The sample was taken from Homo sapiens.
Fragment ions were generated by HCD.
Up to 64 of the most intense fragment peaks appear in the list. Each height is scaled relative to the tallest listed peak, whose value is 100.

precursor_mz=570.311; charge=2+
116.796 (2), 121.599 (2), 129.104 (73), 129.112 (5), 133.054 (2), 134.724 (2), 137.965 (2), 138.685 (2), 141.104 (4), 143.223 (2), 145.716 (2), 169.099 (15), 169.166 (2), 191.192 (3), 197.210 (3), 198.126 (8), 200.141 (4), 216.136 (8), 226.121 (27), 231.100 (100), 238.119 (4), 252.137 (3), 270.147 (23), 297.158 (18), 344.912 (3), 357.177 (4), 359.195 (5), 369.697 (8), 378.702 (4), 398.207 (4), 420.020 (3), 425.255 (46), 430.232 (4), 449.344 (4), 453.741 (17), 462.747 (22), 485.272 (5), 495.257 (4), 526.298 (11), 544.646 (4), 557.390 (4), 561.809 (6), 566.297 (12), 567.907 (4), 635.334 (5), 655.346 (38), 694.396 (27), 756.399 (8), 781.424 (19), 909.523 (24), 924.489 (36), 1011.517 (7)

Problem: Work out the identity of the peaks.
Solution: y2 231.100, y3 359.195, y4 430.232, y6 655.346, y7 756.399, y7++ 378.702, y9 924.489, y9++ 462.747, y10 1011.517, b2 216.136, b5 485.272, b8 781.424, b9 909.523, y7-H2O++ 369.697, y9-H2O++ 453.741, b2-H2O 198.126, internal-PA-CO 141.104, internal-PA 169.099, internal-AK 200.141, internal-PQ 226.121, internal-PAT-H2O 252.137, internal-PAT 270.147, internal-PQA 297.158, internal-SPAT 357.177, internal-ATPQ 398.207, internal-PQAK 425.255, internal-PATPQ 495.257, internal-PATPQA 566.297

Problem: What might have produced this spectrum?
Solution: KSPATPQAKPD (confidence 99%)

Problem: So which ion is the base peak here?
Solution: Identity of m/z 231.100: y2 - the last 2 residues (PD), charge 1+.

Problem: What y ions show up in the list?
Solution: y2, y3, y4, y6, y7, y9 and y10.

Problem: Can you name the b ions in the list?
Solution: b2, b5, b8 and b9.